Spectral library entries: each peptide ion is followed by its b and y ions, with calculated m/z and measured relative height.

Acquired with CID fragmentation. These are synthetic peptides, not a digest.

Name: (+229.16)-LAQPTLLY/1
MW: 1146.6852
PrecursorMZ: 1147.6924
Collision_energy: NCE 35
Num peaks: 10
343.254 11 b1
414.291 23 b2
542.350 100 b3
606.350 8 y5
639.403 3 b4
734.408 3 y6
740.450 22 b5
805.445 3 y7
853.534 66 b6
966.619 72 b7

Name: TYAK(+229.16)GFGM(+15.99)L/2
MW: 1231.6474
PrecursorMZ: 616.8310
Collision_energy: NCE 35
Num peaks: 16
265.118 8 b2
279.137 7 y2
336.155 18 b3
375.721 1 b5++
449.257 8 y6++
477.766 5 b7++
483.227 8 y4
484.775 95 y7++
540.249 25 y5
551.284 100 b8++
566.307 14 y8++
693.413 43 b4
750.435 12 b5
897.503 61 b6
954.525 13 b7
968.544 16 y7

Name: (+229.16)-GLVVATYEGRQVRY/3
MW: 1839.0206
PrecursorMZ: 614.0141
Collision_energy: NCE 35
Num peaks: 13
389.720 100 y6++
400.276 12 b2
499.344 62 b3
565.309 25 y4
598.413 75 b4
638.367 25 b10++
669.450 50 b5
671.349 25 y11++
702.396 50 b11++
721.410 25 y5
751.930 37 b12++
770.497 62 b6
1062.603 37 b8

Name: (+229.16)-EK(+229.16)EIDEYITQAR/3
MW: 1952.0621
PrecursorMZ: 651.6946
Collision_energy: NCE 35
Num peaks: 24
246.156 1 y2
359.213 7 b1
374.215 1 y3
376.208 5 y6++
423.260 37 b3++
475.262 7 y4
479.802 9 b4++
537.316 100 b5++
588.346 6 y5
601.837 38 b6++
683.369 42 b7++
716.471 1 b2
739.911 26 b8++
751.410 15 y6
790.435 9 b9++
797.936 12 y11++
845.513 6 b3
854.464 12 b10++
880.452 49 y7
889.982 12 b11++
995.479 12 y8
1073.624 2 b5
1108.563 6 y9
1237.606 2 y10